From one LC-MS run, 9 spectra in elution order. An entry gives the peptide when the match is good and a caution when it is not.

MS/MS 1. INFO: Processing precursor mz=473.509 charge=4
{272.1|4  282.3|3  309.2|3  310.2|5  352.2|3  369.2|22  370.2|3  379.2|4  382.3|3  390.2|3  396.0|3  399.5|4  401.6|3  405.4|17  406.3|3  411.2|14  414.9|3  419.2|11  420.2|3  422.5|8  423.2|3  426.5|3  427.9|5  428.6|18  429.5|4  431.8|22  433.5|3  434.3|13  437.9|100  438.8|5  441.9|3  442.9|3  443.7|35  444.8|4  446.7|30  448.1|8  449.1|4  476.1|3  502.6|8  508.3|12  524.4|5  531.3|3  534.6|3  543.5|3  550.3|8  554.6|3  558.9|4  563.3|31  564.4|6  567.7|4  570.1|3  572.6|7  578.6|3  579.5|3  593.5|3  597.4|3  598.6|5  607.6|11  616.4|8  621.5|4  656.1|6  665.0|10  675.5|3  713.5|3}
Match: YRTEKPSK(+57.02)SPPPPPPR
Confidence: likely
Competing matches: YRTEK(+57.02)PSKSPPPPPPR [unlikely]
Assigned peaks for the leading candidate: 443.7 (b11+++), 563.3 (y5), 431.8 (b7++), 369.2 (y3), 405.4 (y11+++ or b10-H2O+++), 411.2 (b10+++), 508.3 (b13+++), 607.6 (y11++ or b10-H2O++), 665.0 (b11++), 616.4 (b10++), 550.3 (b4), 564.4 (y5 M+1), 272.1 (y2), 370.2 (y3 M+1)

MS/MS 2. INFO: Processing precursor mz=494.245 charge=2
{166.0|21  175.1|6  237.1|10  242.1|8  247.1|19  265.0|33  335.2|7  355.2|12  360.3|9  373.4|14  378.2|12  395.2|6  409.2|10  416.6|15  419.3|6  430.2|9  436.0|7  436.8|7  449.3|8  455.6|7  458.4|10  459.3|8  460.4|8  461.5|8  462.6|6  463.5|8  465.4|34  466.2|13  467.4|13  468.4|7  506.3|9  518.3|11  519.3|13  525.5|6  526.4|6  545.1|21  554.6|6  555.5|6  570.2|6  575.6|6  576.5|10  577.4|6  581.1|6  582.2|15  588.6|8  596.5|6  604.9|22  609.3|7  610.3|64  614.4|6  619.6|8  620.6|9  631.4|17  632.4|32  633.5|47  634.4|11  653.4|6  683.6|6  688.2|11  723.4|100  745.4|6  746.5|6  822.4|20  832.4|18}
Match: (+27.99)-HVLQFC(+57.02)R
Confidence: probable
Competing matches: none found
Mods: formylation on the N-terminus and carbamidomethylation on C6
Share of listed intensity explained: 35%
Assigned peaks: 723.4 (y5), 610.3 (y4), 265.0 (b2), 166.0 (b1), 822.4 (y6), 247.1 (b2-H2O), 378.2 (b3), 237.1 (a2), 506.3 (b4), 335.2 (y2), 175.1 (y1), 653.4 (b5)

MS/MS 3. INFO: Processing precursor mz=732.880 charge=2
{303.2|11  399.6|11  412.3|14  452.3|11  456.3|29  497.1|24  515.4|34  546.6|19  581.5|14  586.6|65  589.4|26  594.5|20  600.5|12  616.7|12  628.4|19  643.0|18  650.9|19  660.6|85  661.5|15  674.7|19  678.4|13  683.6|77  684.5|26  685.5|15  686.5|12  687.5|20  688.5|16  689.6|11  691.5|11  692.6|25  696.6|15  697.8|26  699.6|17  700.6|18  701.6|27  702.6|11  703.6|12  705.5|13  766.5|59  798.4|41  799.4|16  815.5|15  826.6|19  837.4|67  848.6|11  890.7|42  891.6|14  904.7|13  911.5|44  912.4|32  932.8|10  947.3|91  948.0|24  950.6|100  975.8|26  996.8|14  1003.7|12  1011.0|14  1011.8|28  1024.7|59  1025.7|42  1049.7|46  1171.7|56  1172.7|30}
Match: (+27.99)-C(+57.02)VKVLAGQEYAAK
Confidence: probable
Competing matches: none found
Mods: formylation on the N-terminus and carbamidomethylation on C1
Share of listed intensity explained: 21%
Assigned peaks: 950.6 (y9), 837.4 (y8), 766.5 (y7), 1049.7 (y10), 515.4 (b4), 628.4 (b5), 699.6 (b6), 581.5 (y5), 600.5 (a5), 452.3 (y4)

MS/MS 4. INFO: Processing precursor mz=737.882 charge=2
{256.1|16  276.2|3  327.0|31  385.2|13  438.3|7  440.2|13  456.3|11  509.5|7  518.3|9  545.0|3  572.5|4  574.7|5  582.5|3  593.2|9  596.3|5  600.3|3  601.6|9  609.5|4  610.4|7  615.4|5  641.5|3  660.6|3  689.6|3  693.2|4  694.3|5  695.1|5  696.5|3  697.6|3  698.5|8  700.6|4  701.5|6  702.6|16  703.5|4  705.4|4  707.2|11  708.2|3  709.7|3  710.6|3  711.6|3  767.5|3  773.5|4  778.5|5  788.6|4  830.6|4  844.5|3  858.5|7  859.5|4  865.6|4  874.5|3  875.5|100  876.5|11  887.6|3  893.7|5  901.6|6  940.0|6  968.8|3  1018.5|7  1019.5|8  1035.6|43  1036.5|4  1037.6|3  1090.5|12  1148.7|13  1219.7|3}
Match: (+27.99)-NLALC(+57.02)PANHAPLR
Confidence: probable
Competing matches: none found
Mods: formylation on the N-terminus and carbamidomethylation on C5
Share of listed intensity explained: 62%
Assigned peaks: 875.5 (y8), 1035.6 (y9), 327.0 (b3), 256.1 (b2), 385.2 (y3), 440.2 (b4), 1148.7 (y10), 1090.5 (b10), 707.2 (y6), 876.5 (y8 M+1), 456.3 (y4), 518.3 (y9++), 593.2 (y5), 1019.5 (b9), 1018.5 (y9-NH3), 610.4 (y11++), 778.5 (y7), 1036.5 (y9 M+1), 708.2 (y6 M+1), 600.3 (b5), 1219.7 (y11)

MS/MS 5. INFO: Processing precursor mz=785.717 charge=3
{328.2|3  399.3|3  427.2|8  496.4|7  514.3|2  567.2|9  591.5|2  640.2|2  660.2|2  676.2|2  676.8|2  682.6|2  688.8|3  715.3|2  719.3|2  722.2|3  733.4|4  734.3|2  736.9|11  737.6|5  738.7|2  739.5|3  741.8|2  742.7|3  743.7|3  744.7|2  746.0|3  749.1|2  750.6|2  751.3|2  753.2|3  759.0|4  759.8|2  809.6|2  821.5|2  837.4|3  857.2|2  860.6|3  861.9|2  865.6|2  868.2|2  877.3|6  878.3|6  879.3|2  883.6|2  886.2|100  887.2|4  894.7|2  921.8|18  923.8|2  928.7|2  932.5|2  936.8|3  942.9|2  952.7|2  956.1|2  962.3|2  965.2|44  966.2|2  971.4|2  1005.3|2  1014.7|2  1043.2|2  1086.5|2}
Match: (+27.99)-LADVSAPSGGPPPPHSPYSGPPSR
Confidence: probable
Competing matches: none found
Mods: formylation on the N-terminus
Share of listed intensity explained: 61%
Assigned peaks: 886.2 (y18++), 965.2 (y20++), 921.8 (y19++), 736.9 (y14++), 567.2 (b6-H2O), 427.2 (b4), 328.2 (b3), 860.6 (y8), 837.4 (y17++), 883.6 (b10), 1014.7 (y21++)

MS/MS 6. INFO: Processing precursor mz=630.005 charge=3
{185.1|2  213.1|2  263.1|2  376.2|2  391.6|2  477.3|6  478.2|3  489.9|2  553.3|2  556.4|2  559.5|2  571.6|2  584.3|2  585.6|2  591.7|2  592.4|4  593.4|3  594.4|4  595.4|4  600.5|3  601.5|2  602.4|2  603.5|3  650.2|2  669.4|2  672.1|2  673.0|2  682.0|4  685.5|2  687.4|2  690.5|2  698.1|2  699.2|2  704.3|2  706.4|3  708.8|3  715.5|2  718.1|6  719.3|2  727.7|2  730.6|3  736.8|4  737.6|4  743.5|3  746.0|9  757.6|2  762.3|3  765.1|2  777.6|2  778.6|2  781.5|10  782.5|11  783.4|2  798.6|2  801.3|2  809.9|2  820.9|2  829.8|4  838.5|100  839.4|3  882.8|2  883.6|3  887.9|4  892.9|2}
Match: LVGQQYLH(+57.02)DALGEFIK
Confidence: possible
Competing matches: LVGQQYLHD(+57.02)ALGEFIK [unlikely]
Assigned peaks for the leading candidate: 838.5 (y14++), 746.0 (y12++), 887.9 (y15++), 682.0 (y11++), 706.4 (y6), 600.5 (y10++), 809.9 (y13++), 185.1 (a2)

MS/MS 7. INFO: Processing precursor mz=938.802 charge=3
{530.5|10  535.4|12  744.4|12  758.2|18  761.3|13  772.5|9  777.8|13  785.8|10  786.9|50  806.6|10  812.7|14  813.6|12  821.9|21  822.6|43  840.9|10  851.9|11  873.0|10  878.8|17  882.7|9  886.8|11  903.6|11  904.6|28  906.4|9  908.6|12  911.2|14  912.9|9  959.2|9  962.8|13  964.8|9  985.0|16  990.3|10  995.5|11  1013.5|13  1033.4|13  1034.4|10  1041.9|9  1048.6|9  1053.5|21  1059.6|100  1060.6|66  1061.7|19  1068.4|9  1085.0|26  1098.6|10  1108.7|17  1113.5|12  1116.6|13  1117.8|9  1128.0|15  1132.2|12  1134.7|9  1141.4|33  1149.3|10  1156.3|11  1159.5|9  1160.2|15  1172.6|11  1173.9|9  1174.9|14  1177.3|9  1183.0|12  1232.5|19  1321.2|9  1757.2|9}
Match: (+57.02)-APSAGTDGPLALYGWGALPAENISLC(+57.02)R
Confidence: unlikely
Competing matches: APSAGTD(+57.02)GPLALYGWGALPAENISLC(+57.02)R [unlikely]
Assigned peaks for the leading candidate: 1059.6 (y9), 1060.6 (y9 M+1), 821.9 (b17++), 758.2 (b15++), 878.8 (b18++), 1108.7 (b12), 962.8 (b20++ or y8), 535.4 (y4), 1172.6 (y10), 995.5 (b11), 530.5 (y9++), 772.5 (y14++)

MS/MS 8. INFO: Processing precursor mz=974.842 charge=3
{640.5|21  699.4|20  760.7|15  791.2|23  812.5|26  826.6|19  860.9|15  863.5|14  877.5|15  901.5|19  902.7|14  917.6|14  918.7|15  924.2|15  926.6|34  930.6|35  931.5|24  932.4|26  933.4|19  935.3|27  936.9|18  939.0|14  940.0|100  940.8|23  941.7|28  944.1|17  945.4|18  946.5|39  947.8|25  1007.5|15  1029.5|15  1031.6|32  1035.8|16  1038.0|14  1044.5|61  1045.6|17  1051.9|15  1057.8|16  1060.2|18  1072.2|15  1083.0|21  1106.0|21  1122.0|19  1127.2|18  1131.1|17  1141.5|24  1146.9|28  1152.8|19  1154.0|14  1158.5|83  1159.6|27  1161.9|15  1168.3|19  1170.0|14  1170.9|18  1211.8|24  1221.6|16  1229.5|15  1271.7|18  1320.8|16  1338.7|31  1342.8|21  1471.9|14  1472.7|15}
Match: (+27.99)-KQEIIKVTEQLIEAINNGDFEAYTK
Confidence: unlikely
Competing matches: KQEIIK(+27.99)VTEQLIEAINNGDFEAYTK [unlikely]
Assigned peaks for the leading candidate: 940.0 (b16++), 1158.5 (y10), 1044.5 (y9), 930.6 (y8), 926.6 (b24+++), 1338.7 (b23++ or b11), 1159.6 (y10 M+1), 931.5 (y8 M+1), 791.2 (b13++), 640.5 (b5), 1342.8 (y12), 826.6 (b14++), 1271.7 (y11), 1045.6 (y9 M+1), 1221.6 (b21++), 1320.8 (b11-H2O), 1472.7 (y13 M+1), 1471.9 (y13)

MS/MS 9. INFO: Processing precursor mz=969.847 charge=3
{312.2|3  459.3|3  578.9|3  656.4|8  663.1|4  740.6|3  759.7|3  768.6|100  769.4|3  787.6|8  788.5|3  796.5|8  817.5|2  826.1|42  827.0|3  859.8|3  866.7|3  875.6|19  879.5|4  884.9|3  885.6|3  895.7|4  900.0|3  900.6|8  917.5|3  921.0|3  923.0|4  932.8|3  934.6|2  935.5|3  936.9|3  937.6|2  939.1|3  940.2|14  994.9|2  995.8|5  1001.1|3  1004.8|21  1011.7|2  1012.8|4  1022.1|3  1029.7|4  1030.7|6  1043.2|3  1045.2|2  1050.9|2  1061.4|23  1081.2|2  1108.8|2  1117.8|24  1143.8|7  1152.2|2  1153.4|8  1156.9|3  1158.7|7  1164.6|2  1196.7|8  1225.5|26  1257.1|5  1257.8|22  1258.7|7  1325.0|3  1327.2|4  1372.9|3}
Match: (+27.99)-IIGFGSALLEEVDPNPANFVGAGIIHTK
Confidence: probable
Competing matches: none found
Mods: formylation on the N-terminus
Share of listed intensity explained: 76%
Assigned peaks: 768.6 (y15++), 826.1 (y16++), 1225.5 (y24++), 1117.8 (y21++), 1061.4 (y20++), 1257.8 (b12), 1004.8 (y19++), 875.6 (y17++), 940.2 (y18++), 796.5 (y8), 1196.7 (y23++ or b24-H2O++), 656.4 (b7-H2O), 900.6 (b9), 1153.4 (y22++), 787.6 (b8), 1158.7 (b11), 1258.7 (b12 M+1), 1029.7 (b10), 895.7 (y9), 1327.2 (y26++), 1325.0 (y13), 459.3 (b4), 788.5 (b8 M+1), 1372.9 (b13), 578.9 (y11++), 1011.7 (b10-H2O)

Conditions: Species in the dataset: Mus musculus and Rattus norvegicus. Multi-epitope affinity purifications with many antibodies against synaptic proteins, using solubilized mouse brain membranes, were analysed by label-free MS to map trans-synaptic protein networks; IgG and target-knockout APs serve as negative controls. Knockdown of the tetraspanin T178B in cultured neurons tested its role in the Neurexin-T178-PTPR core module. Sample details: material: brain membrane fraction; treatment: affinity purification with anti-RTN4R; method: Orbitrap Elite, CID top10. The digestion used trypsin. Fragment masses are of low resolution, good to about 0.5 m/z.